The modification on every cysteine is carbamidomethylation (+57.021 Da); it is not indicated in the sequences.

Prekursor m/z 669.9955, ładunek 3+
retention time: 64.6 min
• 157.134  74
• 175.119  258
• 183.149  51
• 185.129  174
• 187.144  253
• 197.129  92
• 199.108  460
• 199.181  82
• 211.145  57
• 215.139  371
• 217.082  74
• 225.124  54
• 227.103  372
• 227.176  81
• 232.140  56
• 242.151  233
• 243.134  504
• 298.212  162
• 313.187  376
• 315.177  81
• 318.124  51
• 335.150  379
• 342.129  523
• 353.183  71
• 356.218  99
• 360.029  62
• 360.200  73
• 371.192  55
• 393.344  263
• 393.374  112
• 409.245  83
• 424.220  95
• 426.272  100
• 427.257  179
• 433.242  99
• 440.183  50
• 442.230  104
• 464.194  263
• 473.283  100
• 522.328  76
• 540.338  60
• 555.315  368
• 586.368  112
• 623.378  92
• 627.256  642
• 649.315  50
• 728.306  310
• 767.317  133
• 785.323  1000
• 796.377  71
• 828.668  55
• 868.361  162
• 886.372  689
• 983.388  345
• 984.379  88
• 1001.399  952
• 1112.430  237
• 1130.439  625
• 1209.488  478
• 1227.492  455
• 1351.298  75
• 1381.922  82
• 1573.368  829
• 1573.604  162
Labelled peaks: int AL-CO 157.134; y1 175.119; int LP-CO 183.149; int AL 185.129; int PE-CO 199.108; int LL-CO 199.181; int LP 211.145; a2 215.139; int DT 217.082; b2-H2O 225.124; int PE 227.103; int LL 227.176; int LQ 242.151; b2 243.134; int ALL 298.212; int LQA 313.187; y2-NH3 318.124; y2 335.150; int PED 342.129; int ELQ-H2O 353.183; b3 356.218; int ELQ 371.192; int LQAL 426.272; int ELQA 442.230; y3 464.194; b5 555.315; y4 627.256; y5 728.306; y6-H2O 767.317; y6 785.323; y7-H2O 868.361; y7 886.372; y8-H2O 983.388; y8-NH3 984.379; y8 1001.399; y9-H2O 1112.430; y9 1130.439; y10-H2O 1209.488; y10 1227.492
Top hit: LELQALLPEDTGTYECR
Conf.: secure
Modifications: only the fixed ones; Molecular formula: C86H138N22O31S; Intensity explained: 78%; Bond coverage: 13 of 16; Observed mass: 2006.965 Da; Order not shown by the fragments: L1-E2, Q4-A5

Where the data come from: The material is from Schistosoma mansoni. The digesting enzyme was trypsin.